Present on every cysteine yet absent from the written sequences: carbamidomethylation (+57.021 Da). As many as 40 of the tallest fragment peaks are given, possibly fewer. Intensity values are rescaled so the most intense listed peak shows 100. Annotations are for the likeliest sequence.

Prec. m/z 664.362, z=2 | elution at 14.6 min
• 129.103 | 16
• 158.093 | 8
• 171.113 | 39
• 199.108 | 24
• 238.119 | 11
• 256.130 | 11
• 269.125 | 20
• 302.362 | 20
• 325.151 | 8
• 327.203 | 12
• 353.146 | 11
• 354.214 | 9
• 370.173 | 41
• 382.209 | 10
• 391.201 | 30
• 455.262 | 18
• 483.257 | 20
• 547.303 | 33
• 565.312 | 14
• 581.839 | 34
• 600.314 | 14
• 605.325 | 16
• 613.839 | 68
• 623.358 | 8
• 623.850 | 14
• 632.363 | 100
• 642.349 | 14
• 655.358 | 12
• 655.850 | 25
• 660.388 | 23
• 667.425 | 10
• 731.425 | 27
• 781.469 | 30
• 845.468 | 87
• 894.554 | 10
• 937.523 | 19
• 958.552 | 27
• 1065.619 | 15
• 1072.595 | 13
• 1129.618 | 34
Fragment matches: 632.363 is precursor-CH4SO++, 845.468 is y7, 613.839 is y11++, 370.173 is b4, 171.113 is a2, 1129.618 is y10, 581.839 is y11-CH4SO++, 547.303 is y4, 391.201 is y3, 781.469 is y7-CH4SO, 958.552 is y8, 731.425 is y6, 655.850 is precursor-NH3++, 199.108 is b2, 660.388 is y5, 269.125 is internal PGN, 483.257 is b5, 937.523 is b9, 455.262 is a5, 129.103 is y1-H2O, 605.325 is y11-NH3++, 1065.619 is y10-CH4SO, 565.312 is y10++, 1072.595 is y9, 655.358 is precursor-H2O++, 327.203 is y3-CH4SO, 238.119 is b3-H2O, 353.146 is b4-NH3, 256.130 is b3, 894.554 is y8-CH4SO, 667.425 is y6-CH4SO, 382.209 is internal PGNI
Top candidate: TPGNINAIRPM[+15.9949]K
Est. probability: 99%
Chemical formula: C56H98N18O17S
Theoretical neutral mass: 1326.7078 Da
Intensity explained: 90%
Cleavages seen: 9 of 11
Organism: Legionella pneumophila
Measured neutral mass: 1326.709 Da

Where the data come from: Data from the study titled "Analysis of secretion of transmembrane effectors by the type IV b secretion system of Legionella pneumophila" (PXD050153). The sample comes from Legionella pneumophila. Proteins were digested with trypsin. Instrument and fragmentation method: Q Exactive, HCD.